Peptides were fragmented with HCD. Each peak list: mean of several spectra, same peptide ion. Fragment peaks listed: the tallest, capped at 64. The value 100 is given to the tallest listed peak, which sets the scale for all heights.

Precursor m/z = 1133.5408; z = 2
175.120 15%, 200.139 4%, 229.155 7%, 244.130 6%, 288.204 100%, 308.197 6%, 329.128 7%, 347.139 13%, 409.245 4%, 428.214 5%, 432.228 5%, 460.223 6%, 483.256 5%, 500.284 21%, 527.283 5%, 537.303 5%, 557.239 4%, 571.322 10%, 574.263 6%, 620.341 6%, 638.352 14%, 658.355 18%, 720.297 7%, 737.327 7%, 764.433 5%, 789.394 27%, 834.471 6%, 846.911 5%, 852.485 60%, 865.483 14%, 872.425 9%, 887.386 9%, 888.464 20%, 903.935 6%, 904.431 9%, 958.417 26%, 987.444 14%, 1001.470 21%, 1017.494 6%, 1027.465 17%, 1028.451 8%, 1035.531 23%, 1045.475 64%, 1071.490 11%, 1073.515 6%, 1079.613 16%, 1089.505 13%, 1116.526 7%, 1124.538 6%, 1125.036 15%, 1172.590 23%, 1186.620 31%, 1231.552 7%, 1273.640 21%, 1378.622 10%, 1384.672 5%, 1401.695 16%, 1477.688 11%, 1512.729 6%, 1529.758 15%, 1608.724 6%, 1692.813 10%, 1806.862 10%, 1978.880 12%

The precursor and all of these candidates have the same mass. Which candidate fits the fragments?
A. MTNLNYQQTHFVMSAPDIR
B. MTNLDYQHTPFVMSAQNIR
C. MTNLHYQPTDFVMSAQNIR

MTNLNYQQTHFVMSAPDIR, option A.

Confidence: secure
Peak assignments:
175.120	y1
288.204	y2
329.128	b3-H2O
347.139	b3
432.228	a4
460.223	b4
483.256	y4-NH3
500.284	y4
557.239	b5-NH3
571.322	y5
574.263	b5
658.355	y6
720.297	b6-NH3
737.327	b6
789.394	y7
846.911	y14²⁺
888.464	y8
903.935	y15²⁺
904.431	y15²⁺+i
1017.494	y17²⁺
1035.531	y9
1124.538	precursor-H2O²⁺
1125.036	precursor-NH3²⁺
1172.590	y10
1231.552	b10
1273.640	y11
1378.622	b11
1384.672	y12-NH3
1401.695	y12
1477.688	b12
1512.729	y13-NH3
1529.758	y13
1608.724	b13
1692.813	y14
1806.862	y15
1978.880	b17